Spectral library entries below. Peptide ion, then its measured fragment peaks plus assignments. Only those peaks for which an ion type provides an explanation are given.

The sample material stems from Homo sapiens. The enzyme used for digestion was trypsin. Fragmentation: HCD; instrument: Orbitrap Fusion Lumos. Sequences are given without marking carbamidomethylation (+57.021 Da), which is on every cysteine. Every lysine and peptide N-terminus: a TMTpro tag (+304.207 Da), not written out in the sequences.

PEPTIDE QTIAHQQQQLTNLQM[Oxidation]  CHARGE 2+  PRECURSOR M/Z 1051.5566
166.053[8](y1)  276.101[42](y2-H2O)  277.085[41](y2-NH3)  294.112[26](y2)  329.182[16](int(LTN))  385.183[11](int(QQQ))
407.195[12](y3)  433.273[24](b1)  457.240[13](y4-CH4SO)  521.238[8](y4)  534.321[25](b2)  556.312[20](b7^2+)
619.413[12](a3)  620.342[26](b8^2+)  629.394[11](b3-H2O)  647.405[52](b3)  675.860[18](b9-NH3^2+)  684.371[60](b9^2+)
684.872[100](b9^2+ iso1)  718.442[53](b4)  740.913[28](b10^2+)  782.432[24](b11-H2O^2+)  827.506[21](a5)  848.458[23](b12^2+)
855.500[57](b5)  896.493[8](b13-NH3^2+)  896.989[15](b13-NH3^2+ iso1)  905.001[15](b13^2+)  983.560[41](b6)  1111.618[34](b7)
1239.678[29](b8)  1240.682[31](b8 iso1)  1339.739[10](a9)  1367.735[18](b9)  1368.737[27](b9 iso1)
Confidence in the match: high